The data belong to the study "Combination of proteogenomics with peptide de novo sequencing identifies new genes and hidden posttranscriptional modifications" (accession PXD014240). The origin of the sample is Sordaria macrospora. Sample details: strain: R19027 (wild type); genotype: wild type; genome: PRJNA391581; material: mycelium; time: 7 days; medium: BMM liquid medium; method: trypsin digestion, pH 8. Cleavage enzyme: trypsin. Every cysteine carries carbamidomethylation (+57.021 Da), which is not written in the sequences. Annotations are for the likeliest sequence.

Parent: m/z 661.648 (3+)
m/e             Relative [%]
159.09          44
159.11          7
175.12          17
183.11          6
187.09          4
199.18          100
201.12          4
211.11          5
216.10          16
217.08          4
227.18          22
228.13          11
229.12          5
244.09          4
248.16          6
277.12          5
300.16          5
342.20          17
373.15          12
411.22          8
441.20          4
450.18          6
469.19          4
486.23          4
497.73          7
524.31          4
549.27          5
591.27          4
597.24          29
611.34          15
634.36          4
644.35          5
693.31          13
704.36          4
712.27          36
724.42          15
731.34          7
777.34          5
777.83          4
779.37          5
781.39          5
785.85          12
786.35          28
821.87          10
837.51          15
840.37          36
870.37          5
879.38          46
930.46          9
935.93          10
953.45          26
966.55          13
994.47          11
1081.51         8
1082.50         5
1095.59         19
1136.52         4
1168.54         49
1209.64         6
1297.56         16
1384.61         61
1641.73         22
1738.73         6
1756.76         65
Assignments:
175.12 y1 +R
450.18 y3 +CD
597.24 y4 +F
712.27 y5 +D
840.37 y6 +K
953.45 y7 +L
1081.51 y8 +Q
1168.54 y9 +S
1384.61 y11 +SE
785.85 y12++ +W
1641.73 y13 +A
1756.76 y14 +D
227.18 b2 +LI
342.20 b3 +D
777.34 y12-NH3++
870.37 y14-NH3++
199.18 a2
201.12 int ID-CO
216.10 int SQ
217.08 int SE
229.12 int ID
300.16 int IDA
373.15 int DAW
159.09 immonium W
Putative IDs: {"LIDAWSESQLKDFCDR": "99%"}
Mods: only the fixed ones; Chemical formula: C86H131N23O29S; Monoisotopic mass: 1981.9204 Da; Intensity explained: 62%; Bonds covered: 12 of 15; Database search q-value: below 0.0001; Taxon: Sordaria macrospora; Precursor neutral mass: 1981.922 Da; Residues whose order the peaks leave open: S6-E7, C14-D15